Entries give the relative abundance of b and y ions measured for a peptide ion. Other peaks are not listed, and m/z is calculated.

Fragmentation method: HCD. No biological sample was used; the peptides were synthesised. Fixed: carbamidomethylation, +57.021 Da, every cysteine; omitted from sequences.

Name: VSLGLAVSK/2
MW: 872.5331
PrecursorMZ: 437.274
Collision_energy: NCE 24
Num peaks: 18
147.113 2 y_1
187.108 48 b_2
234.145 6 y_2
287.682 1 y_6²⁺
300.192 1 b_3
333.213 3 y_3
344.224 19 y_7²⁺
357.213 2 b_4
387.740 4 y_8²⁺
404.250 8 y_4
470.297 1 b_5
517.334 8 y_5
541.334 2 b_6
574.356 71 y_6
640.403 1 b_7
687.440 100 y_7
727.435 1 b_8
774.472 83 y_8

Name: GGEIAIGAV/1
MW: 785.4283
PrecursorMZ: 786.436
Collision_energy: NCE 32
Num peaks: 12
115.050 7 b_2
118.086 4 y_1
189.123 10 y_2
244.093 39 b_3
246.145 13 y_3
357.177 32 b_4
359.229 13 y_4
428.214 100 b_5
430.266 4 y_5
541.298 9 b_6
598.320 6 b_7
669.357 5 b_8

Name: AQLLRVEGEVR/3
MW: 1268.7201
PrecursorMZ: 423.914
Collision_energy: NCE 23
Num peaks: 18
175.119 1 y_1
200.103 17 b_2
230.629 1 y_4²⁺
274.187 4 y_2
291.690 1 b_5²⁺
313.187 2 b_3
341.224 1 b_6²⁺
403.230 1 y_3
405.745 1 b_7²⁺
422.735 4 y_7²⁺
460.251 3 y_4
479.277 20 y_8²⁺
535.819 100 y_9²⁺
582.372 1 b_5
589.294 1 y_5
599.849 6 y_10²⁺
681.441 1 b_6
688.362 1 y_6

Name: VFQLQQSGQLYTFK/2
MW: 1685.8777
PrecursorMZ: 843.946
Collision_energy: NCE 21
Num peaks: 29
147.113 14 y_1
247.144 20 b_2
294.181 24 y_2
375.203 100 b_3
395.229 67 y_3
488.287 37 b_4
536.277 1 y_9²⁺
558.292 40 y_4
600.306 5 y_10²⁺
616.345 36 b_5
656.848 6 y_11²⁺
671.376 19 y_5
720.878 66 y_12²⁺
744.404 26 b_6
794.412 21 y_13²⁺
799.435 7 y_6
831.436 15 b_7
856.456 43 y_7
888.457 4 b_8
943.488 68 y_8
1016.516 11 b_9
1071.547 70 y_9
1129.600 20 b_10
1199.605 65 y_10
1292.663 22 b_11
1312.690 53 y_11
1393.711 6 b_12
1440.748 9 y_12
1540.779 3 b_13

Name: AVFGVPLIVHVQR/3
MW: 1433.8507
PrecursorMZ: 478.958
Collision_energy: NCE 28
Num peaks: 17
171.113 14 b_2
175.119 3 y_1
270.156 2 y_4²⁺
303.178 3 y_2
375.203 4 b_4
376.232 6 y_6²⁺
402.246 5 y_3
432.774 4 y_7²⁺
481.301 100 y_8²⁺
530.835 5 y_9²⁺
539.305 12 y_4
559.346 10 y_10²⁺
632.880 8 y_11²⁺
638.373 21 y_5
751.457 17 y_6
864.541 4 y_7
961.594 22 y_8

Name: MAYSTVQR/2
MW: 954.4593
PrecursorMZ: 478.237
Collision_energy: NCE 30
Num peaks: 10
175.119 63 y_1
203.085 36 b_2
303.178 8 y_2
366.148 4 b_3
377.198 4 y_6²⁺
402.246 14 y_3
503.294 33 y_4
590.326 67 y_5
753.389 100 y_6
824.426 55 y_7

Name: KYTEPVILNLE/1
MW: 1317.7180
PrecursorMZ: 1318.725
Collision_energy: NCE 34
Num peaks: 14
261.145 9 y_2
292.166 13 b_2
375.187 8 y_3
393.213 5 b_3
488.271 16 y_4
522.256 50 b_4
619.309 11 b_5
718.377 71 b_6
797.477 53 y_7
831.461 100 b_7
926.519 20 y_8
944.545 64 b_8
1058.588 31 b_9
1171.672 27 b_10

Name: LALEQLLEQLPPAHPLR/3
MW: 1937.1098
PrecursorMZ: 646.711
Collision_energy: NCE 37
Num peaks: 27
175.119 5 y_1
185.128 28 b_2
261.661 3 y_4²⁺
297.180 1 y_5²⁺
298.213 6 b_3
345.706 13 y_6²⁺
385.256 18 y_3
394.232 37 y_7²⁺
427.255 3 b_4
450.774 1 y_8²⁺
522.315 9 y_4
555.314 6 b_5
579.325 2 y_10²⁺
593.352 7 y_5
635.867 1 y_11²⁺
668.398 8 b_6
690.405 33 y_6
692.409 3 y_12²⁺
781.482 3 b_7
787.457 100 y_7
900.541 10 y_8
910.524 2 b_8
1028.600 5 y_9
1038.583 1 b_9
1157.643 7 y_10
1270.727 4 y_11
1383.811 1 y_12

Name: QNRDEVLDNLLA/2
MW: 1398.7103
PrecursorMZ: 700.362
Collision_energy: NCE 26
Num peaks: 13
203.139 19 y_2
428.220 4 b_7²⁺
485.733 22 b_8²⁺
514.237 2 b_4
542.755 100 b_9²⁺
599.297 82 b_10²⁺
643.279 5 b_5
655.839 5 b_11²⁺
742.348 18 b_6
855.432 16 b_7
970.459 20 b_8
1084.502 43 b_9
1197.586 40 b_10